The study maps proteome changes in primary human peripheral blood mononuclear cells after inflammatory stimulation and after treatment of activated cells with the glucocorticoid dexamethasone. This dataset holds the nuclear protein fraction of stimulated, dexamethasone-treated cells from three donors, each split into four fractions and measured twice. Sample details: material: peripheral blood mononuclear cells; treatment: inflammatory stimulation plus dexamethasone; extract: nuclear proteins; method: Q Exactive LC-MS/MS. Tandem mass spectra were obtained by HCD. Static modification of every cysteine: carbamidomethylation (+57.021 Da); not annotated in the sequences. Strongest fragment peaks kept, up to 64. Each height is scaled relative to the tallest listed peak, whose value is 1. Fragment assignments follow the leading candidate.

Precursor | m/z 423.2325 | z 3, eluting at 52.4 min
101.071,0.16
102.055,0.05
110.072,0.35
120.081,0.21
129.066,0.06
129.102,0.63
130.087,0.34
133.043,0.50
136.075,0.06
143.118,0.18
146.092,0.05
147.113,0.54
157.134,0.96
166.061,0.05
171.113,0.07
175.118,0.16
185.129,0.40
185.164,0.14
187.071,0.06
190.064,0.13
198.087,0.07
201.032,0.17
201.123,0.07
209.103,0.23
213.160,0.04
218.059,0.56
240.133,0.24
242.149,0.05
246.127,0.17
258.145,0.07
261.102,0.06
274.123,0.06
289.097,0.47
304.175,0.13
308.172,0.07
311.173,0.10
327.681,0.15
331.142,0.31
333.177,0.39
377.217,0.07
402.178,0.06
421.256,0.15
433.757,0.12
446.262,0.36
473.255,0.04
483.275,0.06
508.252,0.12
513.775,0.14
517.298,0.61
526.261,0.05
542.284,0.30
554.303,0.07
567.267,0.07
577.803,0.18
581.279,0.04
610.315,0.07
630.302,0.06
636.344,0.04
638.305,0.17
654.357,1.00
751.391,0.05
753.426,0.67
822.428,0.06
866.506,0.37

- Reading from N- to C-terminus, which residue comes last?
  K, lysine.

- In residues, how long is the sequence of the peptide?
  Number of residues: 12.

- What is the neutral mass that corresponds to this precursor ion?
  (m/z − 1.00728) × 3 = 1266.676 Da.

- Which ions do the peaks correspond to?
  147.11: y1 +K, 333.18: y3 +GE, 446.26: y4 +L, 517.30: y5 +A, 654.36: y6 +H, 327.68: y6^2, 753.43: y7 +V, 377.22: y7^2, 866.51: y8 +L, 433.76: y8^2, 513.78: y9^2 +C, 542.28: y10^2 +G, 577.80: y11^2 +A, 185.13: b2 +LA, 242.15: b3 +G, 402.18: b4 +C, 751.39: b7 +LVH, 822.43: b8 +A, 129.10: y1-H2O, 130.09: y1-NH3, 258.15: y2-H2O, 636.34: y6-H2O, 157.13: a2, 101.07: int(AG-CO), 129.07: int(AG), 143.12: int(LG-CO), 171.11: int(LG), 185.16: int(LV-CO), 187.07: int(GE), 190.06: int(GC-CO), 209.10: int(HA), 213.16: int(LV), 218.06: int(GC), 246.13: int(CL-CO), 274.12: int(CL), 289.10: int(AGC), 308.17: int(VHA), 331.14: int(GCL), 421.26: int(LVHA), 102.06: immonium E, 110.07: immonium H, 133.04: immonium C(cam)

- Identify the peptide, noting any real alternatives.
  LAGCLVHALGEK
Certainty: confident

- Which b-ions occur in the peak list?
  b2, b3, b4, b7 and b8.

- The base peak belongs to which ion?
  The signal at m/z 654.357 corresponds to y6, namely the last 6 residues (HALGEK), charge 1+.

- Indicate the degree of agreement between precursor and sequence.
  Error in ppm: +0.2 (calculated m/z 423.2324).